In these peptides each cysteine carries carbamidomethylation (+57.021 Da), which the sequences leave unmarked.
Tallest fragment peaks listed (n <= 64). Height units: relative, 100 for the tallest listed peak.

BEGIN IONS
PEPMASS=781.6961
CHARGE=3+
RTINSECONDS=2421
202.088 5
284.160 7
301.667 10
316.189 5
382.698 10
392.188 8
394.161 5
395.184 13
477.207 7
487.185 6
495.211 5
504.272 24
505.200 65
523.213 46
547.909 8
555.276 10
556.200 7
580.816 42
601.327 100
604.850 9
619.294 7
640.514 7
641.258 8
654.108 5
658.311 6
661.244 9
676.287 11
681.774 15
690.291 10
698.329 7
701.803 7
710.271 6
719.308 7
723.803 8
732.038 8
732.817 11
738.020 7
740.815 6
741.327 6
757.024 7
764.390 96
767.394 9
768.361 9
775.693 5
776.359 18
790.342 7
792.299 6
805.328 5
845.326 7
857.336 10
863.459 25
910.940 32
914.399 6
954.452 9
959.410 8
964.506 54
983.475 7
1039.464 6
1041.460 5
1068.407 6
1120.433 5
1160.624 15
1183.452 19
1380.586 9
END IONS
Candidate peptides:
1) GGTYGSPEDGFDPVTVYPEVTR [0.90]
PTMs: none
Molecular formula: C104H151N25O37
Theoretical neutral mass: 2342.0703 Da
Share of listed intensity explained: 60%
Bond coverage: 9 of 21
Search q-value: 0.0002
From protein: Head-to-tail stopper (16, Q9B0A5)
Organism: Mycobacterium phage
Neutral mass: 2342.066 Da
Residues the ladder does not order: G1-G5, P7-F11, P13-V14, E19-R22
What each peak is: 382.698 -> y6^2+; 504.272 -> y4; 505.200 -> b6-18; 523.213 -> b6; 580.816 -> y10^2+; 601.327 -> y5; 661.244 -> internal-PEDGFD; 764.390 -> y6; 775.693 -> precursor-18^3+; 863.459 -> y7; 910.940 -> y16^2+; 954.452 -> y17^2+; 964.506 -> y8; 1068.407 -> b11; 1160.624 -> y10; 1183.452 -> b12

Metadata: organism=Mycobacterium phage Bxb1. Pelleted phage particles lysed in 5% SDS/TEAB, S-trap trypsin digestion, desalting; nanoElute 2 with Aurora C18 column, 60 min gradient, timsTOF Pro 2 DDA-PASEF. Sample details: material: purified phage particles; extract: SDS lysate, S-trap tryptic digest. Digestion protease: trypsin. Acquisition instrument: timsTOF Pro 2.